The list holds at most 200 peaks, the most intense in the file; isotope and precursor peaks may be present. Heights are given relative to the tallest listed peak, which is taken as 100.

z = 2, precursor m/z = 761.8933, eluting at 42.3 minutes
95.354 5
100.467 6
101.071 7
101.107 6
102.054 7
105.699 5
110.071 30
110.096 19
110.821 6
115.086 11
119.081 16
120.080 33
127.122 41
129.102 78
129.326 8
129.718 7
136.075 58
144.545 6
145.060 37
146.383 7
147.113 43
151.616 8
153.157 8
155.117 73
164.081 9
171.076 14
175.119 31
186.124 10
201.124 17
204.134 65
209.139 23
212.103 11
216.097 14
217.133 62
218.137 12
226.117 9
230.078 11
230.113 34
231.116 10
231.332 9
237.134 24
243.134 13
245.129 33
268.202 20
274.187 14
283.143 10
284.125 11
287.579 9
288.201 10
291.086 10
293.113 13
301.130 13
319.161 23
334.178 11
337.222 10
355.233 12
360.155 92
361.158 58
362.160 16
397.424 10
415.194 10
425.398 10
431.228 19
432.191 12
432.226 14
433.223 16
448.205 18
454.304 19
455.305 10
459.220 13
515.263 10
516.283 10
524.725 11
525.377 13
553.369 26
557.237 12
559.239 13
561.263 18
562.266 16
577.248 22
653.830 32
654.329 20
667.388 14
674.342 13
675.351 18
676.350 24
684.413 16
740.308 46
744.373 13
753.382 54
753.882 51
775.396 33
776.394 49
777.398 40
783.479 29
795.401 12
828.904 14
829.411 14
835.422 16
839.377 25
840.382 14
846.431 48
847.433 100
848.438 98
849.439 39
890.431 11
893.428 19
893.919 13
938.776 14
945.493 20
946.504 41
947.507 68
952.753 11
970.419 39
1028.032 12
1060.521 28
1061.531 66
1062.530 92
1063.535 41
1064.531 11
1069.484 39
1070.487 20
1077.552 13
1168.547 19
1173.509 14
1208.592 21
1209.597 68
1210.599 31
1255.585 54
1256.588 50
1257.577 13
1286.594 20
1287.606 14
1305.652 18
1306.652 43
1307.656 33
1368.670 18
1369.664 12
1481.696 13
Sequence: (+26.02)-KLSVVMVYEEDGK (0.80)
Measured neutral mass: 1521.772 Da
Matched peaks: 101.11: immonium K, 102.05: immonium E, 127.12: a1, 129.10: y1-H2O, 136.08: immonium Y, 147.11: y1, 155.12: b1, 186.12: y2-H2O, 204.13: y2, 268.20: b2, 319.16: y3, 337.22: b3-H2O, 355.23: b3, 448.21: y4, 454.30: b4, 455.31: b4 iso1, 525.38: a5, 553.37: b5, 559.24: y5-H2O, 577.25: y5, 667.39: b6-NH3, 684.41: b6, 740.31: y6, 753.38: p-NH3++, 753.88: p-NH3++ iso1, 783.48: b7, 839.38: y7, 840.38: y7 iso1, 970.42: y8, 1069.48: y9, 1070.49: y9 iso1, 1168.55: y10, 1255.59: y11, 1256.59: y11 iso1, 1368.67: y12, 1369.66: y12 iso1

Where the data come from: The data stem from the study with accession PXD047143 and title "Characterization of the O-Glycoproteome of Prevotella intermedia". Taxonomy: Prevotella intermedia ATCC 25611 = DSM 20706. Experimental condition: strain: ATCC 25611. Digestion enzyme: trypsin. Instrument used: Orbitrap Fusion Lumos.